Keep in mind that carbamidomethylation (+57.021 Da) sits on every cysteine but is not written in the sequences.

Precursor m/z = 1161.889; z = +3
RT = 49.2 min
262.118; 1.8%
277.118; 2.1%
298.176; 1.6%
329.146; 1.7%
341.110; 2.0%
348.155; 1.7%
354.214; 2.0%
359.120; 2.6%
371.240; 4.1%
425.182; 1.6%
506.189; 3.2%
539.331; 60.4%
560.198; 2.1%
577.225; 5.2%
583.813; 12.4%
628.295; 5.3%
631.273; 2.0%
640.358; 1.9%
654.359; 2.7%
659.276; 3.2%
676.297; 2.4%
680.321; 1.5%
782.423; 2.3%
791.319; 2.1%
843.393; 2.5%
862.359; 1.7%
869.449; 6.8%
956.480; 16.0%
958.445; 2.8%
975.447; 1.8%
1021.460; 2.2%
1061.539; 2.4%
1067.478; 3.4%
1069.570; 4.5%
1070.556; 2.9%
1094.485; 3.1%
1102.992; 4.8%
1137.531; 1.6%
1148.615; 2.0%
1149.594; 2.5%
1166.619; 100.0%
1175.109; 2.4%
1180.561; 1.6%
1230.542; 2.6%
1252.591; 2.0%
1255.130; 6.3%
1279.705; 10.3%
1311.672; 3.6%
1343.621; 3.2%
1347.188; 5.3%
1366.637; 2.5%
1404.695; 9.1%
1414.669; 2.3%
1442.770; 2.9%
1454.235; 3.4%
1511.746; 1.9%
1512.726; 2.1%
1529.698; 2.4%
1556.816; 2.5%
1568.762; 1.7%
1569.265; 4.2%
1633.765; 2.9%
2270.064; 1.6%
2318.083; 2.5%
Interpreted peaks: y3 at 371.240 | y5 at 539.331 | y6 at 654.359 | y7 at 782.423 | y8 at 869.449 | y9 at 956.480 | y10 at 1069.570 | y11 at 1166.619 | y11(2+) at 583.813 | y12 at 1279.705 | y12(2+) at 640.358 | y13 at 1442.770 | y14 at 1556.816 | y18(2+) at 1061.539 | y20(2+) at 1175.109 | y21(2+) at 1255.130 | y22(2+) at 1311.672 | y23(2+) at 1347.188 | y24(2+) at 1404.695 | y25(2+) at 1454.235 | y26(2+) at 1511.746 | y27(2+) at 1568.762 | b3 at 348.155 | b5 at 577.225 | b6 at 676.297 | b7 at 791.319 | b8 at 862.359 | b9 at 975.447 | b17(2+) at 1021.460 | b18(2+) at 1102.992 | b19 at 2318.083 | y3-NH3 at 354.214 | y11-H2O at 1148.615 | y11-NH3 at 1149.594 | b5-NH3 at 560.198 | b6-NH3 at 659.276 | b18-NH3(2+) at 1094.485 | int(FN) at 262.118 | int(FE) at 277.118 | int(PLS) at 298.176 | int(NDV) at 329.146 | int(END-H2O) at 341.110 | int(END) at 359.120 | int(FNY) at 425.182 | int(FEND) at 506.189 | int(PLSSQD) at 628.295 | y27(2+) isotope at 1569.265
Match: AFENDVDALCNLRDFFNYLPLSSQDPAPVR
Assignment confidence: very likely
Close rivals: none close
Modified residues: only the fixed ones | Molecular formula: C155H231N41O49S | Measured neutral mass: 3482.645 Da

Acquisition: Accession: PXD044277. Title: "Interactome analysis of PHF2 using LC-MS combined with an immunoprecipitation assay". The biological material was derived from Homo sapiens. HepG2 cells transfected with Flag/SBP-PHF2; anti-Flag or streptavidin affinity pull-down; SDS-PAGE, in-gel reduction, alkylation and trypsin digestion; nanoLC (Easy nLC-1000) Q Exactive, data-dependent top-20 MS/MS, 70 min gradient. Sample details: strain: HepG2; material: cells; genotype: overexpression of Flag/SBP-tagged PHF2; extract: streptavidin affinity pull-down; treatment: bait: Flag/SBP-PHF2. enzyme=trypsin. Which instrument and fragmentation? Q Exactive and HCD.